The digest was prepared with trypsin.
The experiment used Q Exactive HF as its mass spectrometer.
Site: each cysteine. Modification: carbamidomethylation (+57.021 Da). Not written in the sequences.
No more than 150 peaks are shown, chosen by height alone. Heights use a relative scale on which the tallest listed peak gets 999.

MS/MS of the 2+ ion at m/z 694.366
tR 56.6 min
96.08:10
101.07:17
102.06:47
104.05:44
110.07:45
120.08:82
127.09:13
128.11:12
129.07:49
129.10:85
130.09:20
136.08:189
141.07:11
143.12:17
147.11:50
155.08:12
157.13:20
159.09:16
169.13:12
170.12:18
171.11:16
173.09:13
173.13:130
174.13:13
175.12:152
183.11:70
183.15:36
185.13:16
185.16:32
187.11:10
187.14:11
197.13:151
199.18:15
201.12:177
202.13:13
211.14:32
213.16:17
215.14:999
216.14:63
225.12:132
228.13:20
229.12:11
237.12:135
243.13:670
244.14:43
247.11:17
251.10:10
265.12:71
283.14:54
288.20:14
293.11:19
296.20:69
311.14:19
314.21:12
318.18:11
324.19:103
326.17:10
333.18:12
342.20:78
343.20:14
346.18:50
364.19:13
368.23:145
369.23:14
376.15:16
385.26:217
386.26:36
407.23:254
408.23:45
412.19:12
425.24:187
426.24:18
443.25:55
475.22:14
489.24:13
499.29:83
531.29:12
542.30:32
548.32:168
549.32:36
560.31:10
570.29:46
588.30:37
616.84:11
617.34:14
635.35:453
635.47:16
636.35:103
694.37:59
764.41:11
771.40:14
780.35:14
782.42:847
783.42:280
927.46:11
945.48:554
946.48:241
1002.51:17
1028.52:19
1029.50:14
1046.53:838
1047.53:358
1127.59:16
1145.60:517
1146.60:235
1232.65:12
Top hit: EIVTYFSYPIR, high, 99%
Modifications: none; Matched intensity: 86%; Bond coverage: 9 of 10; Neutral mass: 1386.717 Da; Order taken from the database: E1-I2
Annotated peaks: 215.14 a2; 782.42 y6; 1046.53 y8; 243.13 b2; 945.48 y7; 1145.60 y9; 635.35 y5; 1047.53 y8 isotope; 783.42 y6 isotope; 946.48 y7 isotope; 1146.60 y9 isotope; 385.26 y3; 136.08 imm(Y); 425.24 b4-H2O; 201.12 internal-VT; 548.32 y4; 175.12 y1; 368.23 y3-NH3; 237.12 internal-TY-CO; 225.12 b2-H2O; 173.13 internal-VT-CO; 636.35 y5 isotope; 324.19 b3-H2O; 120.08 imm(F); 342.20 b3; 265.12 internal-TY; 183.11 internal-VT-H2O; 216.14 a2 isotope; 694.37 precursor^2+; 443.25 b4; 283.14 internal-YF-CO; 346.18 internal-VTY-H2O; 102.06 a1; 244.14 b2 isotope; 588.30 b5-H2O; 183.15 internal-PI-CO; 549.32 y4 isotope; 386.26 y3 isotope; 185.16 internal-IV-CO; 211.14 internal-PI; 311.14 internal-YF; 1028.52 y8-H2O; 426.24 b4-H2O isotope; 213.16 internal-IV; 247.11 internal-TY-H2O; 1127.59 y9-H2O; 617.34 y5-H2O; 1029.50 y8-NH3; 288.20 y2; 369.23 y3-NH3 isotope; 174.13 internal-VT-CO isotope; 202.13 internal-VT isotope; 364.19 internal-VTY; 412.19 internal-TYF; 531.29 y4-NH3; 314.21 a3; 927.46 y7-H2O; 764.41 y6-H2O; 318.18 y5^2+; 251.10 internal-SY